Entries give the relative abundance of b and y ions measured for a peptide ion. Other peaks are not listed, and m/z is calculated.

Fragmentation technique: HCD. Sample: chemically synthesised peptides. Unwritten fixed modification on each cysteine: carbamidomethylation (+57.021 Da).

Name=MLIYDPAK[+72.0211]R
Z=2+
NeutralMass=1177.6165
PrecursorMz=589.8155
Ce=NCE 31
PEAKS
175.1190 12 <y1>
245.1318 57 <b2>
272.1661 4 <y4++>
358.2159 8 <b3>
375.2350 1 <y2>
446.2722 2 <y3>
521.2792 1 <b4>
543.3250 100 <y4>
636.3062 1 <b5>
658.3519 18 <y5>
821.4152 38 <y6>
934.4993 29 <y7>
1047.5834 5 <y8>

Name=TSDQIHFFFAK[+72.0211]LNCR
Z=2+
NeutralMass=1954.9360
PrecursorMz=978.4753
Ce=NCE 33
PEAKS
175.1190 72 <y1>
189.0870 34 <b2>
304.1139 36 <b3>
432.1725 100 <b4>
545.2566 28 <b5>
682.3155 69 <b6>
829.3839 40 <b7>
976.4523 23 <b8>
1394.6740 25 <b11>

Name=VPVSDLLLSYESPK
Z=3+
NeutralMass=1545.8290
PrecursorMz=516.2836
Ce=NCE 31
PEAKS
147.1128 54 <y1>
197.1284 31 <b2>
244.1656 60 <y2>
296.1969 5 <b3>
312.1554 4 <y5++>
331.1976 46 <y3>
355.6714 4 <y6++>
412.2134 3 <y7++>
460.2402 34 <y4>
498.2558 87 <b5>
611.3399 61 <b6>
623.3035 45 <y5>
710.3356 100 <y6>
724.3876 3 <y13++>
724.4240 17 <b7>
823.4196 47 <y7>
837.5081 3 <b8>
936.5037 1 <y8>
1164.6146 2 <y10>

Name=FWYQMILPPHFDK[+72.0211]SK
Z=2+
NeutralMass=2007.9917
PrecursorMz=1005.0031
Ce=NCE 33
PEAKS
147.1128 4 <y1>
234.1448 2 <y2>
334.1550 35 <b2>
434.2609 5 <y3>
497.2183 8 <b3>
549.2878 6 <y4>
625.2769 8 <b4>
696.3563 10 <y5>
756.3174 8 <b5>
833.4152 23 <y6>
869.4014 2 <b6>
930.4680 18 <y7>
931.4689 10 <y14++>
1027.5208 100 <y8>
1140.6047 15 <y9>
1253.6888 8 <y10>
1384.7294 6 <y11>
1512.7880 2 <y12>
1675.8512 2 <y13>

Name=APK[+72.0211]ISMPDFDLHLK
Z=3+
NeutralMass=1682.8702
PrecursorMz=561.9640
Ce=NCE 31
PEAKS
147.1128 100 <y1>
169.0972 9 <b2>
260.1969 8 <y2>
313.1870 8 <y5++>
369.2133 29 <b3>
397.2558 24 <y3>
482.2973 23 <b4>
492.7611 21 <y8++>
510.3398 9 <y4>
569.3293 32 <b5>
625.3668 26 <y5>
700.3698 15 <b6>
772.4352 17 <y6>
887.4622 38 <y7>
984.5149 35 <y8>
1115.5554 1 <y9>
1202.5874 2 <y10>

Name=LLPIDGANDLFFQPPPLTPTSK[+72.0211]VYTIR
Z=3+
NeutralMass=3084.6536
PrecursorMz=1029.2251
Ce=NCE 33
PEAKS
175.1190 10 <y1>
227.1754 7 <b2>
288.2030 2 <y2>
324.2282 3 <b3>
389.2507 6 <y3>
552.3140 5 <y4>
568.8192 12 <y9++>
619.3430 4 <y10++>
651.3824 6 <y5>
724.4114 15 <y12++>
772.9377 94 <y13++>
821.4642 95 <y14++>
851.4985 3 <y6>
909.4677 7 <b9>
938.5306 6 <y7>
1022.5517 10 <b10>
1039.5782 9 <y8>
1136.6310 100 <y9>
1169.6201 9 <b11>
1237.6787 22 <y10>
1316.6885 3 <b12>
1350.7627 8 <y11>
1444.7471 4 <b13>
1447.8156 50 <y12>
1544.8683 45 <y13>
1641.9210 35 <y14>

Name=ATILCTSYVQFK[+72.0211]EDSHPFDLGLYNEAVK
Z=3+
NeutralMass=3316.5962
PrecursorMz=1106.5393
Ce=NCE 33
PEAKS
147.1128 80 <y1>
159.1128 21 <y3++>
173.0921 25 <b2>
246.1812 19 <y2>
286.1761 22 <b3>
399.2602 23 <b4>
1006.5568 34 <y9>
1155.0579 36 <y19++>
1204.5920 39 <y20++>
1365.7048 100 <y12>
1380.1636 28 <y23++>
1589.7958 28 <y14>

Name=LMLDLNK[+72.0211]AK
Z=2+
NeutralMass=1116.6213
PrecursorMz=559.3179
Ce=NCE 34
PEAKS
147.1128 13 <y1>
218.1499 3 <y2>
245.1318 39 <b2>
358.2159 3 <b3>
418.2660 14 <y3>
473.2428 2 <b4>
532.3090 20 <y4>
645.3930 30 <y5>
760.4199 55 <y6>
873.5040 100 <y7>
1004.5445 21 <y8>

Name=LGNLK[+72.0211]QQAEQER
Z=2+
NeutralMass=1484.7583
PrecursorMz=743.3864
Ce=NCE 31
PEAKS
171.1128 12 <b2>
175.1190 28 <y1>
285.1557 81 <b3>
304.1616 18 <y2>
398.2398 18 <b4>
432.2201 20 <y3>
544.7702 10 <y8++>
561.2627 31 <y4>
598.3559 17 <b5>
601.3122 7 <y9++>
632.2998 38 <y5>
658.3337 2 <y10++>
726.4145 7 <b6>
760.3584 59 <y6>
854.4730 1 <b7>
888.4170 100 <y7>
925.5101 3 <b8>
1088.5331 67 <y8>
1182.6113 1 <b10>
1201.6172 8 <y9>
1315.6600 4 <y10>
1372.6815 8 <y11>